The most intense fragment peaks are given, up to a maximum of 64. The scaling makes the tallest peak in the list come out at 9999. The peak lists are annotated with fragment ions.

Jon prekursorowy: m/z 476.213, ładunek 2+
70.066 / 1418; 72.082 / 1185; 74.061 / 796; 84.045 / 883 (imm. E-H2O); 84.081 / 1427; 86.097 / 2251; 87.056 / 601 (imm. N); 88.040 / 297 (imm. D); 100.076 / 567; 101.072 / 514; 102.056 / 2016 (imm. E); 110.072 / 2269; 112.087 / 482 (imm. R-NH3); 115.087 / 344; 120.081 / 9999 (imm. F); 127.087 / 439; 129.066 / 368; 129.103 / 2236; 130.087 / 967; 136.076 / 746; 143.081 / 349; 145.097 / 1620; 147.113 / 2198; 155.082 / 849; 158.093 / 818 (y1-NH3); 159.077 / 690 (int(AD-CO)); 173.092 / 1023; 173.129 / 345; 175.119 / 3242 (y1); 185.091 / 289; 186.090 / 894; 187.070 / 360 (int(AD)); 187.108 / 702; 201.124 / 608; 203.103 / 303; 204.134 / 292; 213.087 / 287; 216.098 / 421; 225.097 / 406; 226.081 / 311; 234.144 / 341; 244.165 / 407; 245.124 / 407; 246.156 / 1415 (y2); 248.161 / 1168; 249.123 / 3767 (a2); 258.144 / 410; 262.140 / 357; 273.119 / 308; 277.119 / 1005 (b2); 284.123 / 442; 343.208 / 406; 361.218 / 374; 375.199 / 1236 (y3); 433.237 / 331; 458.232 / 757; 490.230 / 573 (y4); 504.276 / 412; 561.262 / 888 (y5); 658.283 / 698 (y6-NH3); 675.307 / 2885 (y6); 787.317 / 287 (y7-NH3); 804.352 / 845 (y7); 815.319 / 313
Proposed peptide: FENADEAR (confidence 0.99)
Theoretical neutral mass: 950.4094 Da | Protein: Rootletin-like coiled-coil domain-containing protein (lfi-1, A0A5E4LWV7) | Taxon: Caenorhabditis elegans

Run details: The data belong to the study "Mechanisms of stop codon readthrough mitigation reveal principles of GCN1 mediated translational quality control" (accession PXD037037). The study's record names Caenorhabditis elegans and Homo sapiens. Proteins were cut into peptides with trypsin. Spectra from Q Exactive HF, fragmentation method HCD.